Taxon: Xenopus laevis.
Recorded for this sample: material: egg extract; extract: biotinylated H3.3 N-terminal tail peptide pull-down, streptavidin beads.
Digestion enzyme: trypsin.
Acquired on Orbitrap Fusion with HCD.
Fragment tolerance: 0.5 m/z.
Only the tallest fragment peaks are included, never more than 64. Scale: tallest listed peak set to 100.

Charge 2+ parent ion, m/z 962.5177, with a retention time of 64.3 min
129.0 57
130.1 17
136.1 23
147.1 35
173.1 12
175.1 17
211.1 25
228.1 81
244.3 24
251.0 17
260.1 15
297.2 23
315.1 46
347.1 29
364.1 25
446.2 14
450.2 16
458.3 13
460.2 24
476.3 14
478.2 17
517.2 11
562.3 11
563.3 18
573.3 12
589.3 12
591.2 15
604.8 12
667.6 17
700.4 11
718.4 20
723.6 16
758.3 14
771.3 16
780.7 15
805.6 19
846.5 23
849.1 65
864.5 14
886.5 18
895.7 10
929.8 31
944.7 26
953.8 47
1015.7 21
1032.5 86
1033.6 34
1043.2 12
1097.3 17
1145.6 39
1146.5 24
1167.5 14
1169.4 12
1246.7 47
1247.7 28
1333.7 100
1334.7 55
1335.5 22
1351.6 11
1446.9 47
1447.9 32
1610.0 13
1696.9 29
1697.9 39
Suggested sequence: VQSYLSTLGEKELESLK
P(correct): 0.99
PTMs: none
Chemical formula: C85H142N20O30
Monoisotopic mass: 1923.0201 Da
Mass error: +0.4 ppm
Protein match: protein NOXP20 isoform X1 (fam114a1.L, A0A1L8HTP8)
Protein positions: 283-299
Organism: Xenopus laevis
Order not fixed by the main ion series: V1-Q2, G9-E10
Fragment matches: 129.0 y1-H2O, 136.1 immonium Y, 147.1 y1, 211.1 b2-NH3, 228.1 b2, 260.1 y2, 297.2 b3-H2O, 315.1 b3, 347.1 y3, 450.2 a4, 458.3 y4-H2O, 460.2 b4-H2O, 476.3 y4, 478.2 b4, 563.3 a5, 573.3 b5-H2O, 589.3 y5, 591.2 b5, 667.6 y12 2+, 700.4 y6-H2O, 718.4 y6, 805.6 y14 2+, 846.5 y7, 849.1 y15 2+, 864.5 a8, 953.8 precursor-H2O 2+, 1032.5 y9, 1033.6 y9 iso1, 1145.6 y10, 1146.5 y10 iso1, 1246.7 y11, 1247.7 y11 iso1, 1333.7 y12, 1334.7 y12 iso1, 1446.9 y13, 1447.9 y13 iso1, 1610.0 y14, 1696.9 y15